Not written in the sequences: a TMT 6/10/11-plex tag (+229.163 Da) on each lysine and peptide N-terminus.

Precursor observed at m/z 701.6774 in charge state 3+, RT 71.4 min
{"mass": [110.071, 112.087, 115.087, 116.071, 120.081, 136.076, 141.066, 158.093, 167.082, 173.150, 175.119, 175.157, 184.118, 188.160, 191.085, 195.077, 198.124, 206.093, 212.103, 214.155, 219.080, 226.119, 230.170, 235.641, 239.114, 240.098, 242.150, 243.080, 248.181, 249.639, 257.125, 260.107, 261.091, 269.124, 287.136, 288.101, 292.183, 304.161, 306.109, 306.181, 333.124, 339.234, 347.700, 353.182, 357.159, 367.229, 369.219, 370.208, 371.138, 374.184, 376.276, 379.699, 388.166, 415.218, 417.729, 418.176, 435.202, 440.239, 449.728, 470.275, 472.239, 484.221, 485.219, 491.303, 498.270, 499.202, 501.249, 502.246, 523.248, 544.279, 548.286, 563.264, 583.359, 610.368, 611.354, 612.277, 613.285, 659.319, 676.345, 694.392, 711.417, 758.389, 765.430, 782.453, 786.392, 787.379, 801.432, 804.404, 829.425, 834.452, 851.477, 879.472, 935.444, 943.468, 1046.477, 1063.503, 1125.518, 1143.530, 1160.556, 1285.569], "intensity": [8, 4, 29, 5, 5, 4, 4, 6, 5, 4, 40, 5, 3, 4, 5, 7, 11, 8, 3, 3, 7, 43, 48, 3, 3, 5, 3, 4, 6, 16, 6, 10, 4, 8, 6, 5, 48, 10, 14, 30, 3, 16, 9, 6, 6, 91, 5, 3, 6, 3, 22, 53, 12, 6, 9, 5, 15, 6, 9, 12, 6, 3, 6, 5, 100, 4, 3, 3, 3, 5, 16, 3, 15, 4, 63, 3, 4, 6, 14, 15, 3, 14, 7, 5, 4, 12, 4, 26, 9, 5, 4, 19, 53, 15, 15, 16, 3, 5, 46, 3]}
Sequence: HMIM[Oxidation]ANPQMQQLMER (prob. 0.99)
Modifications: oxidation on M4
Chemical formula: C84[13C]4H148N25[15N]O25S4
Error: +0.4 ppm
Matched intensity: 76%
Source protein: Ubiquilin-4 (UBQLN4, Q9NRR5)
Residues: 217-231
Ion assignments: 175.12 (y1 +R); 304.16 (y2 +E); 435.20 (y3 +M); 548.29 (y4 +L); 676.35 (y5 +Q); 804.40 (y6 +Q); 935.44 (y7 +M); 1063.50 (y8 +Q); 1160.56 (y9 +P); 367.23 (b1 +H); 184.12 (b1++); 498.27 (b2 +M); 249.64 (b2++); 611.35 (b3 +I); 306.18 (b3++); 758.39 (b4 +M[Oxidation]); 379.70 (b4++); 829.43 (b5 +A); 415.22 (b5++); 943.47 (b6 +N); 472.24 (b6++); 158.09 (y1-NH3); 287.14 (y2-NH3); 418.18 (y3-NH3); 659.32 (y5-NH3); 786.39 (y6-H2O); 787.38 (y6-NH3); 1046.48 (y8-NH3); 523.25 (y8-H2O++); 1143.53 (y9-NH3); 694.39 (b4-CH4SO); 765.43 (b5-CH4SO); 879.47 (b6-CH4SO); 339.23 (a1); 470.28 (a2); 583.36 (a3); 801.43 (a5); 191.09 (internal M[Oxidation]A-CO); 198.12 (internal PQ-CO); 212.10 (internal NP); 214.16 (internal QL-CO); 219.08 (internal M[Oxidation]A); 226.12 (internal PQ); 242.15 (internal QL); 243.08 (internal ME-H2O); 257.13 (internal QQ); 260.11 (internal QM); 261.09 (internal ME); 333.12 (internal M[Oxidation]AN); 357.16 (internal PQM); 370.21 (internal QQL); 388.17 (internal QMQ); 485.22 (internal PQMQ); 501.25 (internal MQQL); 110.07 (immonium H); 112.09 (immonium R-NH3); 230.17 (whole tag)

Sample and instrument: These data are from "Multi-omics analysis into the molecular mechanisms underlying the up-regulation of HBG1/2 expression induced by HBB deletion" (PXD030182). In terms of species, the sample is from Homo sapiens. The sample: strain: HUDEP2; material: cells; mixed conditions: wild type and HBB knockout. The protease here was trypsin. Which instrument and fragmentation? LTQ Orbitrap and HCD.